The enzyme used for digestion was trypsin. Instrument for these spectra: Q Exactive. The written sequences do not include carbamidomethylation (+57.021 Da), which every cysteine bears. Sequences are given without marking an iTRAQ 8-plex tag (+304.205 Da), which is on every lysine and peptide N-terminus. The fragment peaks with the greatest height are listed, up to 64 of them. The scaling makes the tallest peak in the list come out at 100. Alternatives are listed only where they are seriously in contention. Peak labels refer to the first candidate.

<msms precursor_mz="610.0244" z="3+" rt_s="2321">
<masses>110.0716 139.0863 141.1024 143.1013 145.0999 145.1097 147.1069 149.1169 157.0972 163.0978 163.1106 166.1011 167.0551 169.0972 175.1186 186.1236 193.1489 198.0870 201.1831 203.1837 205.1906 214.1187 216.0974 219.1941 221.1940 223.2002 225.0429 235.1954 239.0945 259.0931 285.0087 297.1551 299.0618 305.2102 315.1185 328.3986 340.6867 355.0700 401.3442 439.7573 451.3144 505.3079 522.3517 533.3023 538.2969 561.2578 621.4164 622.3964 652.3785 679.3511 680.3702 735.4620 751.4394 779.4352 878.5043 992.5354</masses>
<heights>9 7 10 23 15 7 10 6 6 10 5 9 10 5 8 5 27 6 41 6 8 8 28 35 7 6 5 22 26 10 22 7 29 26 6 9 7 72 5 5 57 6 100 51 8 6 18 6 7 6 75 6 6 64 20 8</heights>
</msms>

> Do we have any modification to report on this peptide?
The answer is no.

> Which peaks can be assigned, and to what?
int(VN-CO) = 186.1236 | int(NT-H2O) = 198.0870 | int(VN) = 214.1187 | int(NT) = 216.0974 | whole tag = 305.2102 | y1 = 451.3144 | a2 = 505.3079 | y2 = 522.3517 | b2 = 533.3023 | y3 = 621.4164 | a3 = 652.3785 | b3 = 680.3702 | y4 = 735.4620 | a4 = 751.4394 | b4 = 779.4352 | b5 = 878.5043

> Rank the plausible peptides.
  PMFVVNTNVAK - 99%

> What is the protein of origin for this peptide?
Macrophage migration inhibitory factor (MIF, A0A2I6QR47), residues 2 to 12.

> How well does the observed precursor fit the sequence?
Against the calculated m/z of 610.0252, the error is -1.3 ppm.